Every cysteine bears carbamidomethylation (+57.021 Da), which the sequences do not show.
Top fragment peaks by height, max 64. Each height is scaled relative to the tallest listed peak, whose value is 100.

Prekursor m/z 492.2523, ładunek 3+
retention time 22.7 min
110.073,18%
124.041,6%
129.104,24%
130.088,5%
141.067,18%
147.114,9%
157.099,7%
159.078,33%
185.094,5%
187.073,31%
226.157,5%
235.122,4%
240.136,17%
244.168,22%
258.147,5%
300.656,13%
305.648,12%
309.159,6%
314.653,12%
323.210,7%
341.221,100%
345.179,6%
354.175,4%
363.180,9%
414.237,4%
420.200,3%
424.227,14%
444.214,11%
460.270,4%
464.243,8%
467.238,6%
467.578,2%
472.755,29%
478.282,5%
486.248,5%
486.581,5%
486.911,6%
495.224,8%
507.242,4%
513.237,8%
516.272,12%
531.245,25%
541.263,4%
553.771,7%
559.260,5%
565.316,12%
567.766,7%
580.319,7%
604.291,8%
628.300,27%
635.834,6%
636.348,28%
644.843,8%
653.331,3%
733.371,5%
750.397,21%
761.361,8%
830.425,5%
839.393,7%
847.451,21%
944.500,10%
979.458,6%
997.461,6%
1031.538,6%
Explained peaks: 341.221 y3, 159.078 a2, 187.073 b2, 472.755 y9²⁺, 636.348 y6, 628.300 b6, 531.245 b5, 129.104 y1-H2O, 244.168 y2, 750.397 y7, 847.451 y8, 110.073 imm(H), 240.136 internal EK-H2O, 424.227 y8²⁺, 565.316 y5, 314.653 b6²⁺, 305.648 b6-H2O²⁺, 516.272 y10²⁺, 444.214 b4, 944.500 y9, 363.180 b7²⁺, 147.114 y1, 464.243 y9-NH3²⁺, 604.291 internal PPNASH, 644.843 y12²⁺, 513.237 b5-H2O, 567.766 b11²⁺, 580.319 y11²⁺, 323.210 y3-H2O, 157.099 internal SP-CO, 839.393 b8, 486.911 parent-NH3³⁺ iso1, 309.159 internal PPN, 997.461 b10, 1031.538 y10, 979.458 b10-H2O, 345.179 internal EKS, 635.834 y12-H2O²⁺, 830.425 y8-NH3, 478.282 y4, 226.157 y2-H2O, 486.581 parent-NH3³⁺, 733.371 y7-NH3, 258.147 internal EK, 486.248 parent-H2O³⁺, 185.094 internal SP, 559.260 b11-NH3²⁺, 130.088 y1-NH3, 354.175 b7-H2O²⁺, 460.270 y4-H2O, 235.122 internal HP, 420.200 b8²⁺
Assignment: GEEKSPPNASHPPK - secure
Molecular formula: C63H99N19O22 | Error: +9.4 ppm | Explained intensity: 89% | Bond coverage: 12 of 13 | Protein match: CapZ-interacting protein (RCSD1, Q6JBY9) | Position in protein: 64-77 | Protein's organism: Homo sapiens | Neutral mass: 1473.735 Da | Order not fixed by the main ion series: G1-E2

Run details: The sample was taken from Homo sapiens. Ions fragmented via HCD.